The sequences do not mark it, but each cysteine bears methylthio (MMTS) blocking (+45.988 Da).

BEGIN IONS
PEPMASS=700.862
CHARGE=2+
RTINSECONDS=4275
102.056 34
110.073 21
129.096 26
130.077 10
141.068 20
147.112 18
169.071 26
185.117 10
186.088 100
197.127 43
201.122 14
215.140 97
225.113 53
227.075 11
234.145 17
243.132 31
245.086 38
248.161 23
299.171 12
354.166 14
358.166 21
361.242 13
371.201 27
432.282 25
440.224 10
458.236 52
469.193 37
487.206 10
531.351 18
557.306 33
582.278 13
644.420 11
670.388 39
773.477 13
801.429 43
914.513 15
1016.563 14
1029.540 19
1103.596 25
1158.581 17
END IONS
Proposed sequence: ELEDLMLVSHSK
Confidence: 90%
Modifications: none | Molecular formula: C60H101N15O21S | Precursor neutral mass: 1399.709 Da | Order not fixed by the main ion series: E1-L2
Peak assignments: 102.056 -> a1, 110.073 -> imm H, 147.112 -> y1, 215.140 -> a2, 234.145 -> y2, 243.132 -> b2, 354.166 -> b3-H2O, 371.201 -> y3, 440.224 -> y4-H2O, 458.236 -> y4, 469.193 -> b4-H2O, 487.206 -> b4, 557.306 -> y5, 582.278 -> b5-H2O, 670.388 -> y6, 801.429 -> y7, 914.513 -> y8, 1029.540 -> y9, 1158.581 -> y10
Probably mixed in: ANLSNEEIVALTK (2+), giving 186.088 -> b2, 248.161 -> y2, 299.171 -> b3, 361.242 -> y3, 432.282 -> y4, 531.351 -> y5, 773.477 -> y7, 1016.563 -> y9, 1103.596 -> y10

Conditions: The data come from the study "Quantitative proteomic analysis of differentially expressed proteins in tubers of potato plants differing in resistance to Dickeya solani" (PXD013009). The sample was taken from Solanum tuberosum. Lyophilized tuber tissue solubilized in ammonium bicarbonate/SDS, acetone precipitated, Lys-C and trypsin digested; nanoACQUITY BEH C18 nano-LC (5-35% acetonitrile, 180 min) coupled to Q Exactive, data-dependent MS/MS. Experimental condition: material: tuber tissue. Proteins were proteolysed with trypsin. Mass spectrometer used: Q Exactive.